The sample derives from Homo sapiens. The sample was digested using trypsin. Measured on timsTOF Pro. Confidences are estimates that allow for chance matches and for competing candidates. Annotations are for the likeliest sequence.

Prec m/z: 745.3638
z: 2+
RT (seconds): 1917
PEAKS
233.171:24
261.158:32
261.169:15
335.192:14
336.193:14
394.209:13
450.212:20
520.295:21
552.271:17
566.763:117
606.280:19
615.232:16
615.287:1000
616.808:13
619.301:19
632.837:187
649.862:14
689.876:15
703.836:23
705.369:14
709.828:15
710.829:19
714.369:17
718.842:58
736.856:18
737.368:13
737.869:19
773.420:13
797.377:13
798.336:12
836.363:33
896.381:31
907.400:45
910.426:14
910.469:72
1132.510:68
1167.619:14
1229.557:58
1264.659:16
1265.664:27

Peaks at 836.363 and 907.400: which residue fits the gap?
The gap comes to 71.037. The residue that fits is alanine (A), residue mass 71.037.

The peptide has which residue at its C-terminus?
K (lysine).

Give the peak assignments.
335.192 -> y3 +STK | 450.212 -> y4 +D | 836.363 -> y7 +EQE | 907.400 -> y8 +A | 1132.510 -> y10 +PQ | 566.763 -> y10^2+ | 1229.557 -> y11 +P | 615.287 -> y11^2+ | 261.158 -> b2 +FL | 606.280 -> y11-H2O^2+ | 736.856 -> precursor-NH3^2+ | 394.209 -> internal-PPQA

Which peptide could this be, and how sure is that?
FLPPQAEQEDSTK [high, 99%]

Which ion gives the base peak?
m/z: 615.287 | Ion: y11^2+ | Description: the last 11 residues (PPQAEQEDSTK), charge 2+